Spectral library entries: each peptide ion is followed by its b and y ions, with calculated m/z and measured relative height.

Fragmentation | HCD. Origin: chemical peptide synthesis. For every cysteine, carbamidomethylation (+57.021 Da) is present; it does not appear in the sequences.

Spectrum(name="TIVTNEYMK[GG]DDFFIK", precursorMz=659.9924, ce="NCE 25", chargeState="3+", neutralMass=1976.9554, Mz=[147.113, 215.139, 260.197, 314.207, 407.265, 415.255, 513.766, 554.334, 579.287, 669.361, 725.340, 782.361, 784.388, 832.885, 882.419, 938.961, 1026.526, 1157.566, 1320.629, 1449.672], intensity=[0.10, 0.29, 0.03, 0.04, 0.04, 0.01, 0.02, 0.04, 0.06, 0.03, 0.03, 0.12, 0.08, 0.26, 1.00, 0.03, 0.09, 0.10, 0.07, 0.03], label=["y1", "b2", "y2", "b3", "y3", "b4", "y7++", "y4", "y8++", "y5", "y10++", "y11++", "y6", "y12++", "y13++", "y14++", "y7", "y8", "y9", "y10"])

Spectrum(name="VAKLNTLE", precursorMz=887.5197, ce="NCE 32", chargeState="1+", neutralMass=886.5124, Mz=[261.145, 299.208, 362.192, 412.292, 526.335, 627.382, 717.414, 740.466, 788.451], intensity=[0.07, 0.28, 0.07, 1.00, 0.33, 0.37, 0.37, 0.43, 0.10], label=["y2", "b3", "y3", "b4", "b5", "b6", "y6", "b7", "y7"])

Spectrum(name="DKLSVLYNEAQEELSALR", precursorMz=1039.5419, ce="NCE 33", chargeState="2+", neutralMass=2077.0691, Mz=[175.119, 244.129, 288.203, 357.213, 359.240, 444.245, 446.272, 543.314, 559.356, 656.398, 688.399, 817.441, 819.461, 933.504, 945.500, 982.028, 1016.537, 1062.547, 1133.584, 1145.580, 1259.623, 1390.685, 1422.686, 1519.728, 1535.770, 1634.838, 1721.870, 1834.954], intensity=[0.35, 0.34, 0.08, 0.42, 0.10, 0.22, 0.25, 0.41, 0.20, 0.26, 0.19, 0.19, 0.17, 0.04, 0.29, 0.12, 0.52, 0.06, 0.04, 0.36, 0.77, 0.02, 1.00, 0.03, 0.76, 0.14, 0.22, 0.04], label=["y1", "b2", "y2", "b3", "y3", "b4", "y4", "b5", "y5", "b6", "y6", "y7", "b7", "b8", "y8", "y17++", "y9", "b9", "b10", "y10", "y11", "b12", "y12", "b13", "y13", "y14", "y15", "y16"])

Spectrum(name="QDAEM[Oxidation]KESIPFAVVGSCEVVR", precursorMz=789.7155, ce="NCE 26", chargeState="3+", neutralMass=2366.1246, Mz=[175.119, 244.093, 274.187, 373.256, 453.229, 502.298, 502.763, 573.261, 591.208, 646.795, 660.342, 662.329, 682.314, 731.848, 749.361, 781.382, 806.383, 905.451, 935.378, 1004.519, 1048.462, 1062.527, 1075.556, 1222.625, 1292.583, 1319.678, 1363.620], intensity=[0.11, 0.03, 0.03, 0.02, 0.08, 0.02, 0.03, 0.03, 0.03, 0.02, 0.21, 0.07, 0.17, 0.11, 0.16, 0.05, 1.00, 0.62, 0.03, 0.26, 0.20, 0.03, 0.17, 0.07, 0.02, 0.12, 0.04], label=["y1", "b2", "y2", "y3", "y8++", "y4", "y9++", "b10++", "b5", "b11++", "y12++", "y5", "b12++", "b13++", "y6", "b14++", "y7", "y8", "b8", "y9", "b9", "y19++", "y10", "y11", "b11", "y12", "b12"])

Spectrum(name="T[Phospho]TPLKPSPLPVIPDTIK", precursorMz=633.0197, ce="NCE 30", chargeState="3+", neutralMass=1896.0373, Mz=[147.113, 287.166, 361.245, 441.768, 451.723, 476.271, 573.324, 686.408, 702.927, 759.469, 785.477, 805.386, 807.995, 858.519, 882.529, 995.614, 1015.522, 1092.666, 1276.751], intensity=[0.04, 0.01, 0.07, 0.84, 0.02, 0.01, 0.58, 0.28, 0.04, 0.02, 0.17, 0.05, 0.28, 0.06, 1.00, 0.01, 0.05, 0.02, 0.08], label=["y1", "y5++", "y3", "y8++", "b8++", "y4", "y5", "y6", "y13++", "y14++", "y7", "b7", "y15++", "y16++", "y8", "y9", "b9", "y10", "y12"])

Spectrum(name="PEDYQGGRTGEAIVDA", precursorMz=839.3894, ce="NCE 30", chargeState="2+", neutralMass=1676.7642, Mz=[205.082, 227.103, 304.150, 342.130, 417.234, 505.193, 531.236, 595.757, 631.276, 633.251, 687.818, 737.352, 794.866, 903.396, 931.484, 988.506, 1004.443, 1045.527, 1173.586, 1190.507, 1261.544, 1336.649, 1374.628, 1451.676, 1473.697, 1580.719], intensity=[0.11, 0.16, 0.07, 0.29, 0.02, 0.08, 0.03, 0.19, 1.00, 0.07, 0.33, 0.09, 0.20, 0.05, 0.01, 0.02, 0.03, 0.17, 0.07, 0.07, 0.21, 0.06, 0.15, 0.07, 0.04, 0.02], label=["y2", "b2", "y3", "b3", "y4", "b4", "b10++", "b11++", "b12++", "b5", "b13++", "b14++", "b15++", "b8", "y9", "y10", "b9", "y11", "y12", "b11", "b12", "y13", "b13", "y14", "b14", "y15"])

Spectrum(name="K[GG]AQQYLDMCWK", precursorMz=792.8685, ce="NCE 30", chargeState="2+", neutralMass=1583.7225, Mz=[147.113, 314.182, 333.192, 442.241, 493.223, 570.299, 624.263, 739.290, 846.447, 852.374, 961.474, 1015.438, 1092.514, 1143.496, 1252.545, 1271.555, 1342.592], intensity=[0.22, 0.65, 0.57, 0.59, 0.58, 0.23, 0.61, 0.83, 0.18, 0.70, 0.15, 1.00, 0.08, 0.64, 0.13, 0.71, 0.42], label=["y1", "b2", "y2", "b3", "y3", "b4", "y4", "y5", "b6", "y6", "b7", "y7", "b8", "y8", "b9", "y9", "y10"])

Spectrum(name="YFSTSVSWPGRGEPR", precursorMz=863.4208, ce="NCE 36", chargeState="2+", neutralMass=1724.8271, Mz=[175.119, 272.172, 311.139, 384.709, 398.171, 458.236, 521.265, 570.799, 664.839, 768.411, 781.889, 954.490, 1041.522, 1227.623, 1268.606, 1454.670], intensity=[0.23, 1.00, 0.18, 0.03, 0.03, 0.04, 0.03, 0.03, 0.03, 0.10, 0.03, 0.03, 0.04, 0.03, 0.04, 0.21], label=["y1", "y2", "b2", "y7++", "b3", "y4", "y9++", "y10++", "y12++", "y7", "y14++", "y8", "y9", "y11", "b11", "b13"])

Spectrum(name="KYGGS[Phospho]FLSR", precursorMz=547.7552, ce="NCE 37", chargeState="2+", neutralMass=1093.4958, Mz=[175.119, 262.151, 292.166, 349.187, 375.235, 406.208, 522.303, 803.345, 966.408], intensity=[1.00, 0.41, 0.27, 0.05, 0.32, 0.05, 0.50, 0.23, 0.14], label=["y1", "y2", "b2", "b3", "y3", "b4", "y4", "y7", "y8"])